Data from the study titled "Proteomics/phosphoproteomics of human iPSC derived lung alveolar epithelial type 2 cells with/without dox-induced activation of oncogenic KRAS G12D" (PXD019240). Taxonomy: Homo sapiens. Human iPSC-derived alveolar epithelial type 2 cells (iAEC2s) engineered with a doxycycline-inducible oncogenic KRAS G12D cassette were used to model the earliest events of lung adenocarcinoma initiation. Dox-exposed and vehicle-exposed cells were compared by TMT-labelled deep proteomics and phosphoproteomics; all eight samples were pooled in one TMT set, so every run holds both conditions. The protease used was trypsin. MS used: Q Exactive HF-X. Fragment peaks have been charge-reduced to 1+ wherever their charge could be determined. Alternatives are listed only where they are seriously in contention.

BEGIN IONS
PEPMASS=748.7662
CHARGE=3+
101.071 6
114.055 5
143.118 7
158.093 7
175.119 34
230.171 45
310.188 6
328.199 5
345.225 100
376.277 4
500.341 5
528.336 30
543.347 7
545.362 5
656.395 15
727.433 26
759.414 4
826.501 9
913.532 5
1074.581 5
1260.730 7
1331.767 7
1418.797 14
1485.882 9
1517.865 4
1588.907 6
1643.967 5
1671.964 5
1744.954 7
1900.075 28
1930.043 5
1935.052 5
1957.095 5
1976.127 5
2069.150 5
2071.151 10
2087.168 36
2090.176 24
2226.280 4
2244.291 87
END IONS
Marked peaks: y1 at 175.12, y3 at 345.23, y6 at 759.41, y9 at 1260.73, y10 at 1331.77, y11 at 1418.80, y12 at 1517.87, y13 at 1588.91, b1 at 114.06, b3 at 528.34, b4 at 656.40, b5 at 727.43, b6 at 826.50, b7 at 913.53, b11 at 1485.88, b12 at 1671.96, b14 at 1900.08, b15 at 1957.10, y1-NH3 at 158.09, y3-NH3 at 328.20, a3 at 500.34, a12 at 1643.97, p at 2244.29, internal GK(tmt)Q at 543.35, imm. Q at 101.07, intact tag at 230.17
ID: (ac)-AGK(tmt)QAVSASGK(tmt)WLDGIR (prob. 99%)
Precursor mass error: -1.1 ppm
Bond coverage: 12 of 16
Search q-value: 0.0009
Measured neutral mass: 2243.277 Da